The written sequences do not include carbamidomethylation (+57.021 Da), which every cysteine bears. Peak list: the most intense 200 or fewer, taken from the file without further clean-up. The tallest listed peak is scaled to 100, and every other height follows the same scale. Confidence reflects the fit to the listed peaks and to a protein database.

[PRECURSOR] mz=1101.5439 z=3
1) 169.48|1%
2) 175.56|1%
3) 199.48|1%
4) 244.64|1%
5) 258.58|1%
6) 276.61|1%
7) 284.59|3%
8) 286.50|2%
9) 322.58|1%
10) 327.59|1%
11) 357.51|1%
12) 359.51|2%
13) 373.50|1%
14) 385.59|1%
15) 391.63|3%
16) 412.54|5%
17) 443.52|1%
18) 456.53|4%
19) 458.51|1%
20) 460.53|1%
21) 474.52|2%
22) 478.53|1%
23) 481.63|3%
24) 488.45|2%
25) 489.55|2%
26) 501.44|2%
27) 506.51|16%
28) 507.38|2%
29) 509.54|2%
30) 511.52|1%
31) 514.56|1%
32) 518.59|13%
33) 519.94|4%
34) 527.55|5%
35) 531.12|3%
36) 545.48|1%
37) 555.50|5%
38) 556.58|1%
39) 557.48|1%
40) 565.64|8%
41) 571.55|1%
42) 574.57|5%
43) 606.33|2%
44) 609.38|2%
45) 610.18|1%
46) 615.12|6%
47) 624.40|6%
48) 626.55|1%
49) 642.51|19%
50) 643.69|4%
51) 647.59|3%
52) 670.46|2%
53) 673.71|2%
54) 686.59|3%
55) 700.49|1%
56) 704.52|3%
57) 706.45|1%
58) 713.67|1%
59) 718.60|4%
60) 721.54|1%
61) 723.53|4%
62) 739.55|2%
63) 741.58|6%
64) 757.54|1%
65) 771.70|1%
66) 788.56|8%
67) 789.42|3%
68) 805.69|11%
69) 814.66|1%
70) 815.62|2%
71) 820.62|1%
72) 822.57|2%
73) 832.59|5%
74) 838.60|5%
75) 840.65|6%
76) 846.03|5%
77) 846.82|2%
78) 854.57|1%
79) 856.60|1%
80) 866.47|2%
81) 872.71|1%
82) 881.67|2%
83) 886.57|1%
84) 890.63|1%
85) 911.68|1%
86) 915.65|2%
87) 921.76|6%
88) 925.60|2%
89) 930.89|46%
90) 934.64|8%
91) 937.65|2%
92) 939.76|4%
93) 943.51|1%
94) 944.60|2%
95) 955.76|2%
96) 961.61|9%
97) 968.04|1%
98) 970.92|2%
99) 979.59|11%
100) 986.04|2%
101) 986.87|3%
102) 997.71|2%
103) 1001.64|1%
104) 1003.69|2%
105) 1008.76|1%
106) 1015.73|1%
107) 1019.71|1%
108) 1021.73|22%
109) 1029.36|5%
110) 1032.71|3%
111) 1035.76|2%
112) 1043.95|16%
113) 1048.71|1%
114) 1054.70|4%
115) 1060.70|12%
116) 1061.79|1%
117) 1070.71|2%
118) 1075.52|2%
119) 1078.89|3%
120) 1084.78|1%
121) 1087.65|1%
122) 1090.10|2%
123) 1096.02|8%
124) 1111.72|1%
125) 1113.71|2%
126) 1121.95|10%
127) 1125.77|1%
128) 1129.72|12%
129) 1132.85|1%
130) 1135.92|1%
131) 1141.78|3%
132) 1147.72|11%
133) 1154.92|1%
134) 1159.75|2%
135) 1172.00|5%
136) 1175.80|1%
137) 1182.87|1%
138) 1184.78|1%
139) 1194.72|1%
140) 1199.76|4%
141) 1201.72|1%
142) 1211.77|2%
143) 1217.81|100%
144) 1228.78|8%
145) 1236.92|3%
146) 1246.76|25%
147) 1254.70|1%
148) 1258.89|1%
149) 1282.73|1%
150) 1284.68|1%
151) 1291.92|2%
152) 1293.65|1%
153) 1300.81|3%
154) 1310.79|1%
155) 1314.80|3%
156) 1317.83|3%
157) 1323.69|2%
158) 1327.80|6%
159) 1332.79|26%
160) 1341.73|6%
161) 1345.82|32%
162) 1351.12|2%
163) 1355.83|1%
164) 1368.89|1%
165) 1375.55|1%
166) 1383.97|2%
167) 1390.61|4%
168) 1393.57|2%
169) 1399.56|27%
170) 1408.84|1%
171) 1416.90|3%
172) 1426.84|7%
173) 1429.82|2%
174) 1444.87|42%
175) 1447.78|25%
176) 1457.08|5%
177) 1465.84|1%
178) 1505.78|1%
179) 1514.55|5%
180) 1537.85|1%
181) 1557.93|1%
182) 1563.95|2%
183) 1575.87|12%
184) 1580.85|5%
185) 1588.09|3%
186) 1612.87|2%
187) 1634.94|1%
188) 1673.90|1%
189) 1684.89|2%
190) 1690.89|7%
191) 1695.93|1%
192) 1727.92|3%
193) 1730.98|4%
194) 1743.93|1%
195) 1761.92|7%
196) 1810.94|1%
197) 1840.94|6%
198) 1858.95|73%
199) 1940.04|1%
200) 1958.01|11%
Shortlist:
1) KFDDPTQEVSVVVPADKDDPVSESAEPVFR: confident
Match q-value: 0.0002 | Residues whose order the peaks leave open: P5-T6, P20-V21, P27-R30
Marked peaks:
y4	518.59
y5	647.59
y6	718.60
y7	805.69
y8	934.64
y9	1021.73
y11	1217.81
y12	1332.79
y13	1447.78
y14	1575.87
y15	1690.89
y15(2+)	846.03
y16	1761.92
y17	1858.95
y18	1958.01
y18(2+)	979.59
y19(2+)	1029.36
y20(2+)	1078.89
y21(2+)	1121.95
y22(2+)	1172.00
y26(2+)	1399.56
y27(2+)	1457.08
y28(2+)	1514.55
y29(2+)	1588.09
b4	506.51
b6	704.52
b7	832.59
b8	961.61
b9	1060.70
b10	1147.72
b10(2+)	574.57
b11	1246.76
b12	1345.82
b13	1444.87
b15	1612.87
b16	1727.92
b21(2+)	1141.78
b26(2+)	1393.57
y4-NH3	501.44
y11-H2O	1199.76
y12-H2O	1314.80
y13-H2O	1429.82
b8-NH3	944.60
b10-H2O	1129.72
b10-H2O(2+)	565.64
b11-H2O	1228.78
b12-H2O	1327.80
b13-H2O	1426.84
a9	1032.71
a12	1317.83
a13	1416.90
y7-NH3 or y14(2+)	788.56
b19(2+) or b29(3+)	1043.95
parent-H2O(3+)	1096.02
b4+i	507.38
b9+i	1061.79

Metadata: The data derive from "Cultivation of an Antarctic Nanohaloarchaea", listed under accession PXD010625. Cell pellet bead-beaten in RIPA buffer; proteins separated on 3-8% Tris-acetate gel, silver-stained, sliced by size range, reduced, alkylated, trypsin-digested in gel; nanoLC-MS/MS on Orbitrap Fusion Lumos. Recorded for this sample: run type: fraction series; organism: Candidatus Nanohaloarchaeum antarcticus with Halorubrum lacusprofundi (enrichment co-culture); material: cells (whole cell protein extract); extract: SDS-PAGE gel slice, in-gel trypsin digest; fraction: gel slice 52-95 kDa. Digested with trypsin. Data acquired on Orbitrap Fusion Lumos. Fragment m/z values are accurate only to about 0.5.